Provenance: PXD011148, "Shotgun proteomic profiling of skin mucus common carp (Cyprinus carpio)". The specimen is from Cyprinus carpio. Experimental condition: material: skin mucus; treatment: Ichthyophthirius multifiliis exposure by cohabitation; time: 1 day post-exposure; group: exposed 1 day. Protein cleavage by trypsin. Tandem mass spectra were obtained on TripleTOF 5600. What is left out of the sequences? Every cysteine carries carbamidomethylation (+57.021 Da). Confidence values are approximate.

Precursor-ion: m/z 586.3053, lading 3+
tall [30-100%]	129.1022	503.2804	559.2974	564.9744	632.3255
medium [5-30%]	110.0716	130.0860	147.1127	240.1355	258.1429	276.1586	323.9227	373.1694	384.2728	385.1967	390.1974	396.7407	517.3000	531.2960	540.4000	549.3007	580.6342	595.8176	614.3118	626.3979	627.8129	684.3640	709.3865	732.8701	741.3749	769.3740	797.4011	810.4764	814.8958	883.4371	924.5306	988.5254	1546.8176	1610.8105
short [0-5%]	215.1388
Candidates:
- VKRLETM[Oxidation]NHELNEK, high, 99%
PTMs: oxidation on M7
Molecular formula: C73H125N23O25S
Error: +0.2 ppm
Matched intensity: 72%
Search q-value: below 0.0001
Measured neutral mass: 1755.894 Da
Order not fixed by the main ion series: V1-R3, L4-E5, T6-M7
Ion assignments: 564.97 precursor-CH4SO+++ | 632.33 y5 | 129.10 y1-H2O | 503.28 y4 | 627.81 b10++ | 1610.81 b13 | 626.40 b5 | 924.53 b8-CH4SO | 580.63 precursor-NH3+++ | 147.11 y1 | 258.14 y2-H2O | 741.37 b12++ | 988.53 b8 | 769.37 y6 | 390.20 y3 | 384.27 b3 | 614.31 y5-H2O | 797.40 b13-NH3++ | 110.07 imm. H | 130.09 y1-NH3 | 385.20 y6++ | 732.87 b12-NH3++ | 684.36 b11++ | 883.44 y7 | 276.16 y2 | 373.17 y3-NH3